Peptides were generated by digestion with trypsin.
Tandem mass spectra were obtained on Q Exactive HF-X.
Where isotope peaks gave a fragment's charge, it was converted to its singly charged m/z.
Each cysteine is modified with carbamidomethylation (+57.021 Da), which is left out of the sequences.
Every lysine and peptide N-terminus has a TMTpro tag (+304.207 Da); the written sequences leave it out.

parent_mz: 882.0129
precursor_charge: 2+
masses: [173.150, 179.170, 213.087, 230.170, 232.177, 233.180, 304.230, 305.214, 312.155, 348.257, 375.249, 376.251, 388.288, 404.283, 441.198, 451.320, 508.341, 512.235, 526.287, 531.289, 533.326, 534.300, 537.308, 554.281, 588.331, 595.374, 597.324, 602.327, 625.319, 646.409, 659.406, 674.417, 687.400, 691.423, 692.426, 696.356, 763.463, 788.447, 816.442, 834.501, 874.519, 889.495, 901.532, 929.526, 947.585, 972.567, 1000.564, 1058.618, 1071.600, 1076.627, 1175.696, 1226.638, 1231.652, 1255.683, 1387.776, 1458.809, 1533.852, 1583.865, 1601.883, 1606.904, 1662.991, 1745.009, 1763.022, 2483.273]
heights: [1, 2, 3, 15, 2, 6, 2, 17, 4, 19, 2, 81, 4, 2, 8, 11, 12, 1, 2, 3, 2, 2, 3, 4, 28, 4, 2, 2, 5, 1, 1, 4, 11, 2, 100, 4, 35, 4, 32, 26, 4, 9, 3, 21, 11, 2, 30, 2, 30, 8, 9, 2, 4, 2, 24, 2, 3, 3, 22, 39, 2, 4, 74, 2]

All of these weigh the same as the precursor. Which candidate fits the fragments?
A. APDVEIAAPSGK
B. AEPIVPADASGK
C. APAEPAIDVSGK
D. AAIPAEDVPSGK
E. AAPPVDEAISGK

A (APDVEIAAPSGK). Ion types: b and y; matched: 18 for A, 6 for B, 6 for C, 9 for D and 6 for E.

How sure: high
Fragment assignments: 213.087 [internal PD] | 305.214 [intact tag] | 312.155 [internal PDV] | 348.257 [a1] | 376.251 [b1] | 441.198 [internal PDVE] | 451.320 [y1] | 508.341 [y2] | 554.281 [internal PDVEI] | 588.331 [b3] | 595.374 [y3] | 625.319 [internal PDVEIA] | 659.406 [a4] | 674.417 [y4-H2O] | 687.400 [b4] | 692.426 [y4] | 763.463 [y5] | 788.447 [a5] | 816.442 [b5] | 834.501 [y6] | 901.532 [a6] | 929.526 [b6] | 947.585 [y7] | 972.567 [a7] | 1000.564 [b7] | 1058.618 [y8-H2O] | 1071.600 [b8] | 1076.627 [y8] | 1175.696 [y9] | 1255.683 [b10] | 1387.776 [y11] | 1763.022 [p]